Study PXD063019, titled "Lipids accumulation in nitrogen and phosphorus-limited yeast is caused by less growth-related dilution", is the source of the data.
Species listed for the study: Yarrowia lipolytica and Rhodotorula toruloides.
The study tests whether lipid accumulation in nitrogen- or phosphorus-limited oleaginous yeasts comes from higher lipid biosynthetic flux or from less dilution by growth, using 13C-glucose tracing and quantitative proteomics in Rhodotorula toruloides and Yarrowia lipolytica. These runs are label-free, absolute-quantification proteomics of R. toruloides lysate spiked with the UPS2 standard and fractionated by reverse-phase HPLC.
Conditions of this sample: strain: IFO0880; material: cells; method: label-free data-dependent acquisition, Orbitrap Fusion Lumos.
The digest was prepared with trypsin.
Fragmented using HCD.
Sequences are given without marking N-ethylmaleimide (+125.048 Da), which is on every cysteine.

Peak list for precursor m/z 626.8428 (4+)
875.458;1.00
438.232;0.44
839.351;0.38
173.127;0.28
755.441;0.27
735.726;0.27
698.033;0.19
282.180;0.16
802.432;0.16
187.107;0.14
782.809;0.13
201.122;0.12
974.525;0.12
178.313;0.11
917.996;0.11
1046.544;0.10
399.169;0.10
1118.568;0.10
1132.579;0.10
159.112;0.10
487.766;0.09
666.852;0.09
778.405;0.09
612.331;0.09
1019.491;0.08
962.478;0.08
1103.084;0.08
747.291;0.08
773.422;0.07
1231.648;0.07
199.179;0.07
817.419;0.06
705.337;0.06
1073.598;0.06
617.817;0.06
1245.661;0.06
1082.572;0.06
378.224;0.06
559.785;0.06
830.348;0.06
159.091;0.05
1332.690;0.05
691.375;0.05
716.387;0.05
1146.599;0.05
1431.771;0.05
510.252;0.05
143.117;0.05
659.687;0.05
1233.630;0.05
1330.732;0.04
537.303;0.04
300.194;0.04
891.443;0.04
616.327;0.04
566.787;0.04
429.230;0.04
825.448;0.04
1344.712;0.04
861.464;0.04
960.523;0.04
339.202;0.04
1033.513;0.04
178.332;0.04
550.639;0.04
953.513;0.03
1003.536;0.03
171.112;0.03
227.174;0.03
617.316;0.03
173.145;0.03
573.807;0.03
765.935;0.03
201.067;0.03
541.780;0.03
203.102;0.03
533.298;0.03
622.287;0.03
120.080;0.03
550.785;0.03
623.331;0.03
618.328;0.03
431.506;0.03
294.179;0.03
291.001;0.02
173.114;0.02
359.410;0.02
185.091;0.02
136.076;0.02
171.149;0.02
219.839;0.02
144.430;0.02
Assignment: VSIIDAAPHEIWVVVPSSATERK
Estimated confidence: 0.99
Lower-ranked matches: none
Mods: none; Elemental formula: C113H182N30O34; Explained intensity: 58%; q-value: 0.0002; Observed mass: 2503.342 Da; Residues whose order the peaks leave open: P8-I11, S18-A19, T20-K23
Fragment matches: y4 (533.298), y6 (691.375), y7 (778.405), y8 (875.458), y8^2 (438.232), y9 (974.525), y9^2 (487.766), y10 (1073.598), y10^2 (537.303), y16^2 (917.996), y16^3 (612.331), y17^2 (953.513), y18^3 (659.687), y19^2 (1046.544), y19^3 (698.033), y20^2 (1103.084), y20^3 (735.726), y21^3 (773.422), y22^3 (802.432), b2 (187.107), b3 (300.194), b11 (1146.599), b11^2 (573.807), b12 (1332.690), b12^2 (666.852), b13 (1431.771), b13^2 (716.387), y8-H2O^2 (429.230), b3-H2O (282.180), a2 (159.112), SI-CO internal (173.127), PS internal (185.091), II-CO internal (199.179), SI internal (201.122), II internal (227.174), immonium W (159.091)